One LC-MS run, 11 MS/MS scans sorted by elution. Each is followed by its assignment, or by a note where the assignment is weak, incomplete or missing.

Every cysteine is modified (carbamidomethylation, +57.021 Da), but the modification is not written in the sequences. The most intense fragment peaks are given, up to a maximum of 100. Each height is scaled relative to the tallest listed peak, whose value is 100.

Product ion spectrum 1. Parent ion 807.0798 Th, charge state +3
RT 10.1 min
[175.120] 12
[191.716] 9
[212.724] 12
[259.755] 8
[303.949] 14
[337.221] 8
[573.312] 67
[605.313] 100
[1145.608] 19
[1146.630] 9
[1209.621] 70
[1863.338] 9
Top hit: VLAGDPQNISDVDAFNLLLEM(ox)K with an M+1 precursor (0.50) or AGLECSDIEKAVELMCLVPKR with an M+1 precursor (0.15)
Different peptides fit this precursor.
Fragment assignments for the first candidate: 573.312 y10-64^2; 605.313 y10^2; 1209.621 b12

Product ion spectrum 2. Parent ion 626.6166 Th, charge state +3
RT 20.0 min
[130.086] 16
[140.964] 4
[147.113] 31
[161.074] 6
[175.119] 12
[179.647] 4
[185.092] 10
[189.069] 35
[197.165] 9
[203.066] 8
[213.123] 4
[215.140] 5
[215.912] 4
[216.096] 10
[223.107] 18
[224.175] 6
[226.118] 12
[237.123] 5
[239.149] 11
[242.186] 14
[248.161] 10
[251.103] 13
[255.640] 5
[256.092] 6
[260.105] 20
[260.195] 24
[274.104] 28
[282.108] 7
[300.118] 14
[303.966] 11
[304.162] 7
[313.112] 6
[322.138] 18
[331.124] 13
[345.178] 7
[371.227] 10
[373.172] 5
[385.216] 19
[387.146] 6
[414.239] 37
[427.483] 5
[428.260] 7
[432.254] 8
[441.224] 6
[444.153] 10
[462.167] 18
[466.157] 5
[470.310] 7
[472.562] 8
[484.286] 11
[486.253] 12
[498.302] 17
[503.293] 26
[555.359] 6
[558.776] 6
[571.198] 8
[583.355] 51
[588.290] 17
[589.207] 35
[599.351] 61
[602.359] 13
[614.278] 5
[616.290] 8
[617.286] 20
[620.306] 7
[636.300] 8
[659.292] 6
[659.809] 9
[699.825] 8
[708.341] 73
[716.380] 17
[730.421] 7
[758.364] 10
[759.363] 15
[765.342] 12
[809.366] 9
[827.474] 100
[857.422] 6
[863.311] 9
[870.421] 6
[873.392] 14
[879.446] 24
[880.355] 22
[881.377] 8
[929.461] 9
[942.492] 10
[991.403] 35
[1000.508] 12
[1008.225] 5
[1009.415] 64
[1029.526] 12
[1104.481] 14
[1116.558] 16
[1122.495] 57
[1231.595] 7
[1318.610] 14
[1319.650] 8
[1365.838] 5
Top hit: MGASDPSDSSDPQVAKER with an M+1 precursor (0.99)
Modified residues: none | Share of listed intensity explained: 40%
Fragment assignments: 161.074 a2; 175.119 y1; 189.069 b2; 216.096 GAS internal; 256.092 ASD-18 internal; 260.105 b3; 274.104 ASD internal; 282.108 SDP-18 internal; 300.118 SDP internal; 304.162 y2; 331.124 GASD internal; 387.146 SDPS internal; 414.239 y7^2; 432.254 y3; 444.153 b5-18; 462.167 b5; 503.293 y4; 558.776 y10^2; 589.207 PSDSSD internal; 602.359 y5; 616.290 y11^2; 659.809 y12^2; 699.825 y13-17^2; 708.341 y13^2; 730.421 y6; 809.366 y15^2; 827.474 y7; 873.392 y17^2; 942.492 y8; 1029.526 y9; 1116.558 y10; 1231.595 y11; 1318.610 y12

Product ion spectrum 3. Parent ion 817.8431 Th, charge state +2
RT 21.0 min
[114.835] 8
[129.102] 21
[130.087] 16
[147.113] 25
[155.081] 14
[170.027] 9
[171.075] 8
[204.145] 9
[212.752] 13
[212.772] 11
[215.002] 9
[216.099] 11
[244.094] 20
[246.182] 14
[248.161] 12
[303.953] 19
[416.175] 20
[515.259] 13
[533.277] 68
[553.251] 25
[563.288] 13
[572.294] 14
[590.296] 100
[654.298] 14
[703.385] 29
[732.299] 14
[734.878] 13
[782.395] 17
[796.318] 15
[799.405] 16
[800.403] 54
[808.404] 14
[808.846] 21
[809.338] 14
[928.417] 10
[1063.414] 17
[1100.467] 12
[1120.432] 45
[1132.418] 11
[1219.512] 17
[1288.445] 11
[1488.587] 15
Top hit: ATNEVGSDTCACTVK with a sodium ion in place of a proton (+21.982 Da); the site is not settled (0.90)
Fragment assignments: 129.102 y1-18; 130.087 y1-17; 147.113 y1; 155.081 b2-18; 246.182 y2; 416.175 b4; 796.318 b8; 808.846 parent-18^2; 809.338 parent-17^2; 1063.414 y9; 1120.432 y10; 1219.512 y11; 1288.445 b12; 1488.587 b14

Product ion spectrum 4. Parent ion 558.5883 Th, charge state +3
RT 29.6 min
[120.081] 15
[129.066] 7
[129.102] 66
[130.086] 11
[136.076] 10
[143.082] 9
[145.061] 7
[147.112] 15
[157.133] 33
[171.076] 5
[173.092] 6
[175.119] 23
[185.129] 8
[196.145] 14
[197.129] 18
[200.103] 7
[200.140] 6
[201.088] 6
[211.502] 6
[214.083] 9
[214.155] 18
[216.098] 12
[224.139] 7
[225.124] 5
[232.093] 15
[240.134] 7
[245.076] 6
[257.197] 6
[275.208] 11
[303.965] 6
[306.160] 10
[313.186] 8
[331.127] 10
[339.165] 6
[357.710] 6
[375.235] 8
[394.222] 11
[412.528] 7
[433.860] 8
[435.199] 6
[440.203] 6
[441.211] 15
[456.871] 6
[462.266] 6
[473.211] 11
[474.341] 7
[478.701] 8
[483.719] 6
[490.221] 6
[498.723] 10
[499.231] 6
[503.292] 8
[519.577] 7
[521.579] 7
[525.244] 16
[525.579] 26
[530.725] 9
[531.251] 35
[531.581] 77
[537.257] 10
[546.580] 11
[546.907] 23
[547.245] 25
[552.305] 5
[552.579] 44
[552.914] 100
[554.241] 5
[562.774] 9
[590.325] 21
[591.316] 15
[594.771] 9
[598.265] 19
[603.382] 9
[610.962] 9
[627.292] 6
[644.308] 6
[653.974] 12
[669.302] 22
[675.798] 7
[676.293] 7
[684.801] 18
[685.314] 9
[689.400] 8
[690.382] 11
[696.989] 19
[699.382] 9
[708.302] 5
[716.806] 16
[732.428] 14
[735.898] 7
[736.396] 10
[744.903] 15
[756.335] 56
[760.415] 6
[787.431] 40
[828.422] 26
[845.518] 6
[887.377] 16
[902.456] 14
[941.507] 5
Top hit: QLDEKDAM(ox)VSQLSR plus a calcium ion in place of two protons (+37.947 Da), site not determined (0.75)
Fragment assignments: 175.119 y1; 214.155 a2; 224.139 b2-18; 225.124 b2-17; 339.165 b3-18; 375.235 y3; 498.723 y9-64^2; 503.292 y4; 530.725 y9^2; 537.257 parent-64^3; 552.579 parent-18^3; 552.914 parent-17^3; 562.774 y10-64^2; 590.325 y5; 594.771 y10^2; 689.400 y6; 716.806 y12^2

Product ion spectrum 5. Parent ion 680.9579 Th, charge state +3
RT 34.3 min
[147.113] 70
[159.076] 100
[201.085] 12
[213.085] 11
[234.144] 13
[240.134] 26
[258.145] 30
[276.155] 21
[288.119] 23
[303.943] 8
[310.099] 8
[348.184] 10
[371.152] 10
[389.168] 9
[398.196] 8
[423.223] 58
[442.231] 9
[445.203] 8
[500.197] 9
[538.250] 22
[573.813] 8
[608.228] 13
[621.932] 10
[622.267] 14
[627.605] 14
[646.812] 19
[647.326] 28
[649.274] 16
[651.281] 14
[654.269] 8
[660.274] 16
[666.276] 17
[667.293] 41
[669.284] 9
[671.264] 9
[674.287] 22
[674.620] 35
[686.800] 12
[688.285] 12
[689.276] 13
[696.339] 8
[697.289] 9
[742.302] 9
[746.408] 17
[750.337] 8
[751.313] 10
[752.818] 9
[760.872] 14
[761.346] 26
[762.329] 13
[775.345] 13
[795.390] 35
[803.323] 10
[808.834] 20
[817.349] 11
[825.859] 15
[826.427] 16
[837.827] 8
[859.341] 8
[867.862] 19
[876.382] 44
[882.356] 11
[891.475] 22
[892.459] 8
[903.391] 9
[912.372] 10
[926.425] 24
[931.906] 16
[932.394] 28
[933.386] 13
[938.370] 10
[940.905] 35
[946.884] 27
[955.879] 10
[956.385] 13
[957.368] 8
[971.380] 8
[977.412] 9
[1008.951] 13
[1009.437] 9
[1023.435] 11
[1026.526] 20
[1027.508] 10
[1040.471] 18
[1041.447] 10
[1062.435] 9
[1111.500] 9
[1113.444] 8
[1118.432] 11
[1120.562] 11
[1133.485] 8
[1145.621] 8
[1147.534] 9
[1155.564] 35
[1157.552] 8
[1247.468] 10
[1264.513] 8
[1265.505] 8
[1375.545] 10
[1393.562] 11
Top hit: SAETEKEMANMKEDFEK with an aluminium ion in place of three protons (+23.958 Da) (unlocalised) (0.90)
Fragment assignments: 147.113 y1; 159.076 b2; 258.145 y2-18; 276.155 y2; 288.119 b3; 371.152 b4-18; 389.168 b4; 398.196 y6^2; 423.223 y3; 538.250 y4; 649.274 y5-18; 667.293 y5; 750.337 y12^2; 795.390 y6; 926.425 y7; 933.386 y15-17^2; 977.412 y16^2; 1023.435 y8-17; 1040.471 y8; 1111.500 y9

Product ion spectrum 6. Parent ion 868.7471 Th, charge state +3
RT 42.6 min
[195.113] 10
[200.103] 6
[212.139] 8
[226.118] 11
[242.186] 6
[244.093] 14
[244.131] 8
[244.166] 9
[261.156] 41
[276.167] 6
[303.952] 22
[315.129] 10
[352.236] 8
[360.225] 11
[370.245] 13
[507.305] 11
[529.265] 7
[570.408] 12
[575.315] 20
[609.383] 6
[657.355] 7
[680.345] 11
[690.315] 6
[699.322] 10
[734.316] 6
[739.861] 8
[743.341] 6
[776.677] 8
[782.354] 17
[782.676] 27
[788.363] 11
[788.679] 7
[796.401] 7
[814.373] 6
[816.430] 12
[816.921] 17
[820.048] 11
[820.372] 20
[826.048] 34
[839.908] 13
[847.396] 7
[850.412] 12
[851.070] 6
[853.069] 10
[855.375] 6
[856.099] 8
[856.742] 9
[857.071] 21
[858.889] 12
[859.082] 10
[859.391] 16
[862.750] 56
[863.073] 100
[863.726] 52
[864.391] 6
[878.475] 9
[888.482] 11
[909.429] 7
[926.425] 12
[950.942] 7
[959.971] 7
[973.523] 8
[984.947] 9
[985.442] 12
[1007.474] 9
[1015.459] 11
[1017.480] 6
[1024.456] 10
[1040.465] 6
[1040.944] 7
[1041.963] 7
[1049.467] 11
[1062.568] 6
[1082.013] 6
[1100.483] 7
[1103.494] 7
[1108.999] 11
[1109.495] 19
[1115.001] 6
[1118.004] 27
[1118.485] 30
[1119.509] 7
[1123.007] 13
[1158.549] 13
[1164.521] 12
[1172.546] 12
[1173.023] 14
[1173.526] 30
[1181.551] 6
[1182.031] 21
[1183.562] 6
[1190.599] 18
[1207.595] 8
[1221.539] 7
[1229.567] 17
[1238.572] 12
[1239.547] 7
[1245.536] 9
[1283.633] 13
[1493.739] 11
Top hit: KIQHELEEAEERADIAESQVNK plus a potassium ion in place of a proton (+37.956 Da), site not determined (0.45) or KLQHELEEAEERADIAESQVNK and a potassium ion in place of a proton (+37.956 Da), position not fixed by the fragments (0.45)
The I/L forms fit the peaks equally well.
Fragment assignments for the first candidate: 242.186 b2; 244.131 y2-17; 261.156 y2; 352.236 b3-18; 360.225 y3; 370.245 b3; 507.305 b4; 529.265 y10-17^2; 575.315 y5; 680.345 y12^2; 826.048 y21^3; 855.375 y15-17^2; 858.889 b14^2; 859.391 b14^2+i; 862.750 parent-18^3; 863.073 parent-17^3; 878.475 b7; 888.482 y8; 950.942 b16^2; 984.947 y17^2; 985.442 y17^2+i; 1015.459 b17^2; 1040.465 y18-18^2; 1040.944 y18-17^2; 1049.467 y18^2; 1108.999 y19-18^2; 1109.495 y19-17^2; 1118.004 y19^2; 1123.007 b19^2; 1172.546 b20^2; 1173.023 y20-18^2; 1173.526 y20-17^2; 1182.031 y20^2; 1229.567 b21^2; 1238.572 y21^2; 1245.536 b10

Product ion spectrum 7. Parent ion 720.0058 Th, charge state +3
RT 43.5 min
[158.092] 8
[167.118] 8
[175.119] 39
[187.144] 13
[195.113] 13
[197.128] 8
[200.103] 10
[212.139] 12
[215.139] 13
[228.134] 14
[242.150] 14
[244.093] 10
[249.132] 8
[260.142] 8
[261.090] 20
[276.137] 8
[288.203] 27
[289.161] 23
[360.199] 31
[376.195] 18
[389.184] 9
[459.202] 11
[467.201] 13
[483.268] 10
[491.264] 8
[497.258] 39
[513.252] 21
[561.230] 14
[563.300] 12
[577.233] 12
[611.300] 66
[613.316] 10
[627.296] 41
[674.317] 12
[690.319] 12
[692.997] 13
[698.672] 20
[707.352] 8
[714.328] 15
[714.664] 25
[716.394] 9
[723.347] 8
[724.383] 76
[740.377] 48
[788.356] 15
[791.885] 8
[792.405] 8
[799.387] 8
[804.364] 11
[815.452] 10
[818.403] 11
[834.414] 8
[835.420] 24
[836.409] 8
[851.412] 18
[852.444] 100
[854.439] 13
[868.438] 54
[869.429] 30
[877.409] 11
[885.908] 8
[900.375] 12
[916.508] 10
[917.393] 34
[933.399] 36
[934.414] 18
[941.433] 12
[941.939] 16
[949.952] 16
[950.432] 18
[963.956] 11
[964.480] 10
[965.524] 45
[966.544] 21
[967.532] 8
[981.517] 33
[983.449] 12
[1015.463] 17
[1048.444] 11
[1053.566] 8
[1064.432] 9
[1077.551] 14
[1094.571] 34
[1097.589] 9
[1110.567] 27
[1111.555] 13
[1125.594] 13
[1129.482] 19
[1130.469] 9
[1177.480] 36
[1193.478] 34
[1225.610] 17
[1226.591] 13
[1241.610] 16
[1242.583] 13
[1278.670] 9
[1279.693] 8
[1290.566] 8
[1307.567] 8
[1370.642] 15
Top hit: KMEGDLNEMEIQLNHSNR (0.60) or KMEGDLNEM(ox)EIQLNHANR (0.20)
Fragment assignments for the first candidate: 158.092 y1-17; 175.119 y1; 260.142 b2; 289.161 y2; 376.195 y3; 389.184 b3; 459.202 b8^2; 491.264 y8^2; 513.252 y4; 561.230 b5; 627.296 y5; 674.317 b6; 714.328 parent-17^3; 714.664 parent-17^3+i; 723.347 y6-17; 740.377 y6; 788.356 b7; 799.387 y13^2; 851.412 y7-17; 868.438 y7; 900.375 b8-17; 917.393 b8; 941.433 y16-17^2; 941.939 y16-17^2+i; 964.480 y8-17; 981.517 y8; 983.449 b17-18^2; 1015.463 y17^2; 1048.444 b9; 1110.567 y9; 1177.480 b10; 1241.610 y10; 1290.566 b11; 1370.642 y11

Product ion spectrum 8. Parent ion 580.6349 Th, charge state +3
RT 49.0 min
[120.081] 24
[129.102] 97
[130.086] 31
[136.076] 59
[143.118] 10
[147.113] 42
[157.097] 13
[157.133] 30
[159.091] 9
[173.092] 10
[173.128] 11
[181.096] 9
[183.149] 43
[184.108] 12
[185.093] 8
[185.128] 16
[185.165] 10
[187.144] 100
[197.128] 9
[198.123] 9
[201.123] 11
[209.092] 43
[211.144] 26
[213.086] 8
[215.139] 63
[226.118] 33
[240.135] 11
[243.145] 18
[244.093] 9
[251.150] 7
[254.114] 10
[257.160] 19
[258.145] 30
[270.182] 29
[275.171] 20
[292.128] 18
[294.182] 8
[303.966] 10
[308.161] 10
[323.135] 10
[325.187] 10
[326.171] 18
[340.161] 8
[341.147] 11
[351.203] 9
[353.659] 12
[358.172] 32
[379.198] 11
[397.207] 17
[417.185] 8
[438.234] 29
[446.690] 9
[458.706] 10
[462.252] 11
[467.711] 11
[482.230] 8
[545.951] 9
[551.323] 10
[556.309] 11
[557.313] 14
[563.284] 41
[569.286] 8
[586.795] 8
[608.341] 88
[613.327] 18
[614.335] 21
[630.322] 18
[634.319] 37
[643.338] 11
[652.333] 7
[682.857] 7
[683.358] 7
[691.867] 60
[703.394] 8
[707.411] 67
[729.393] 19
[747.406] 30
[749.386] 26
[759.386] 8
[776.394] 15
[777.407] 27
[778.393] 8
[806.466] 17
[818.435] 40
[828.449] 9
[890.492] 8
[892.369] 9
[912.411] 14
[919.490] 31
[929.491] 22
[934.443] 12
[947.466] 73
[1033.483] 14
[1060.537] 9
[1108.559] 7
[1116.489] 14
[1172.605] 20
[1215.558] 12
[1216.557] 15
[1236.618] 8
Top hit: NKDPLNETVVGLYQK with a sodium ion in place of a proton (+21.982 Da); the site is not settled (0.90)
Fragment assignments: 129.102 y1-18; 130.086 y1-17; 136.076 Y immonium; 147.113 y1; 226.118 b2-17; 243.145 b2; 257.160 y2-18; 258.145 y2-17; 270.182 VGL internal; 275.171 y2; 325.187 PLN internal; 326.171 DPL internal; 340.161 b3-18; 341.147 b3-17; 358.172 b3; 417.185 b7^2; 438.234 y3; 458.706 b8-18^2; 467.711 b8^2; 551.323 y4; 586.795 y10^2; 608.341 y5; 643.338 y11^2; 682.857 y12-18^2; 683.358 y12-17^2; 691.867 y12^2; 707.411 y6; 749.386 y13^2; 806.466 y7; 890.492 y8-17; 934.443 b8; 1033.483 b9; 1172.605 y10

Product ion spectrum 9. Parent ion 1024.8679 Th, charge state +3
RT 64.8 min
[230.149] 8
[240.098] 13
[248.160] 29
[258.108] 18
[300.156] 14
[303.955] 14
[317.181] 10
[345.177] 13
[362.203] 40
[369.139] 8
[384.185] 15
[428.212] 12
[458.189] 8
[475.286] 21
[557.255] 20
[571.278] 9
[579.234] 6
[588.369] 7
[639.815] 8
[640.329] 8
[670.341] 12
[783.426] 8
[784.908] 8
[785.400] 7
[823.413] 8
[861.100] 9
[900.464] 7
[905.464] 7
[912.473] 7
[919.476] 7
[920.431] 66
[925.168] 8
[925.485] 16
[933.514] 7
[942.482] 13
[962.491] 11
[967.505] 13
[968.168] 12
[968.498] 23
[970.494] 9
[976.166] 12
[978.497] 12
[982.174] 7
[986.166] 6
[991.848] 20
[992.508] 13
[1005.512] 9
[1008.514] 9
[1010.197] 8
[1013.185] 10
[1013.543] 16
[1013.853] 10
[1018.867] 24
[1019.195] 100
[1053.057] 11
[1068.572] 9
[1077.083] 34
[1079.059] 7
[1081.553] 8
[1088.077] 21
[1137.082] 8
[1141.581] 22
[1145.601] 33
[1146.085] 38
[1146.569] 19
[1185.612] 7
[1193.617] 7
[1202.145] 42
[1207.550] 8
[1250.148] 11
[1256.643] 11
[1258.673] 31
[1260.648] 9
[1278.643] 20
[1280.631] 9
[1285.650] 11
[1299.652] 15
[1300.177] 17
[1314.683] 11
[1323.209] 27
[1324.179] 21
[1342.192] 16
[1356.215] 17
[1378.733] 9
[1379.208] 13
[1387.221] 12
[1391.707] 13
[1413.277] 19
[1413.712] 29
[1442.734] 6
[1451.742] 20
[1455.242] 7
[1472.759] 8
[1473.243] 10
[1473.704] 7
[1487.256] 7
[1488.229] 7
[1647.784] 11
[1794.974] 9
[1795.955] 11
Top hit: not identified

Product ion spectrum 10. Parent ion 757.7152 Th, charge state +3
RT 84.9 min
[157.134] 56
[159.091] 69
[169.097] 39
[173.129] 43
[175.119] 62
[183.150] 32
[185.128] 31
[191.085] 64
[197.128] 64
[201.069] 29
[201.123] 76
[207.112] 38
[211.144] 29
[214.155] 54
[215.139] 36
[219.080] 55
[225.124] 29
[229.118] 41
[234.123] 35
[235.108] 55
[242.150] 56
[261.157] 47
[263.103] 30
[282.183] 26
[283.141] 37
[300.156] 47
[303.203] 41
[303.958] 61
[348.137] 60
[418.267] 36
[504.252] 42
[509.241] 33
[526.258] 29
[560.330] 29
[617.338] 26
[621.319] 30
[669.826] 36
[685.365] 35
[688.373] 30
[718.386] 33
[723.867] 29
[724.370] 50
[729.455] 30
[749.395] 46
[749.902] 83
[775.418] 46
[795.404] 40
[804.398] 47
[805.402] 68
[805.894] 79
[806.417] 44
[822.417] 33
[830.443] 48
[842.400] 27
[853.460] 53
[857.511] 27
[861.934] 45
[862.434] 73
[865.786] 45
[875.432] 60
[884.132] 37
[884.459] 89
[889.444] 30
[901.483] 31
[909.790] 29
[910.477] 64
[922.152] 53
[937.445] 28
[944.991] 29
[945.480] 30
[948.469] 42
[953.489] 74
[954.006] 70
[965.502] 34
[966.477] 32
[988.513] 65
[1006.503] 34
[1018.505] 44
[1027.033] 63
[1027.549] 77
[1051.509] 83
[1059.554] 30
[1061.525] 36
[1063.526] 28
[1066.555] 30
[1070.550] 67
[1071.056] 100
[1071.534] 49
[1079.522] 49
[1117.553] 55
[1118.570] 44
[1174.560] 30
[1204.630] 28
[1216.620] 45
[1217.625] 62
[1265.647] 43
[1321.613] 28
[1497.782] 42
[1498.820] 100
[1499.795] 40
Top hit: MSFSNGVAVLTIPDVQISLGGK and a calcium ion in place of two protons (+37.947 Da), position not fixed by the fragments (0.40)
Fragment assignments: 191.085 a2; 201.069 b2-18; 219.080 b2; 261.157 y3; 348.137 b3-18; 526.258 y10^2; 901.483 y18-17^2; 944.991 y19-17^2; 953.489 y19^2; 1006.503 b10; 1027.033 y20^2; 1051.509 y10; 1070.550 y21^2; 1071.056 y21^2+i; 1265.647 y12

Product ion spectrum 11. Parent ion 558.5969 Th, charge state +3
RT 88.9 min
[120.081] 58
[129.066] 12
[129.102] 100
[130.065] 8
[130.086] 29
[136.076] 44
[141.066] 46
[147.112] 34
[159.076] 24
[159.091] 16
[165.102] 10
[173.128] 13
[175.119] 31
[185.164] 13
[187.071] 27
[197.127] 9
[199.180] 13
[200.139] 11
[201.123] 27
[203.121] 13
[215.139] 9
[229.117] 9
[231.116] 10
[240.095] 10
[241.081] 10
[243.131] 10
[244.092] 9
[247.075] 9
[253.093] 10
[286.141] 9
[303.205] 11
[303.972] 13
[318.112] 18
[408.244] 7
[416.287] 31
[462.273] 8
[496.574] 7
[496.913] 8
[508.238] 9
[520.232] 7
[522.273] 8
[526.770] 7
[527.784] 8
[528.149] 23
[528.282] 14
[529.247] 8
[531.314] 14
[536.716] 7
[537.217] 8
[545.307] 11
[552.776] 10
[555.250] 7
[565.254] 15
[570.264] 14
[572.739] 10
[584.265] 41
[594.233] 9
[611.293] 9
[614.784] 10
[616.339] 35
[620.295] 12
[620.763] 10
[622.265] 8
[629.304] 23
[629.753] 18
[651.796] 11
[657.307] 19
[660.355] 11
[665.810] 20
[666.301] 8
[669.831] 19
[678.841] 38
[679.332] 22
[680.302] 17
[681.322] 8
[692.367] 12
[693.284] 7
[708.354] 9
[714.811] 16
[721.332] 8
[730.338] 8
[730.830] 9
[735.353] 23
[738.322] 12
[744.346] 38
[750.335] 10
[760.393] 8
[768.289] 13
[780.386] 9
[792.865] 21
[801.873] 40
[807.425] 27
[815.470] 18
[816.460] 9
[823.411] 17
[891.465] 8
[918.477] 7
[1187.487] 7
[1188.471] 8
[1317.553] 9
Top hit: ADMVIEAVFEDLGVK and a calcium ion in place of two protons (+37.947 Da), position not fixed by the fragments (0.90)
Fragment assignments: 120.081 F immonium; 129.102 y1-18; 130.086 y1-17; 147.112 y1; 159.076 a2; 187.071 b2; 286.141 DLG internal; 303.205 y3; 318.112 b3; 416.287 y4; 496.574 y13^3; 496.913 y13^3+i; 531.314 y5; 620.295 y11-18^2; 629.304 y11^2; 660.355 y6; 669.831 y12-18^2; 678.841 y12^2; 735.353 y13-18^2; 768.289 b7; 792.865 y14-18^2; 801.873 y14^2; 807.425 y7

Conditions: The analysed material came from Mus musculus. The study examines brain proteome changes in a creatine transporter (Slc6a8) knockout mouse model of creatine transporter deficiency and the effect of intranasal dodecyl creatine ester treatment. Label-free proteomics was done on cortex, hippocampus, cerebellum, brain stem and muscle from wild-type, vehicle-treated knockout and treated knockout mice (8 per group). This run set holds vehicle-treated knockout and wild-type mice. Protease: trypsin. Fragmentation was carried out by HCD, with Q Exactive HF as the instrument.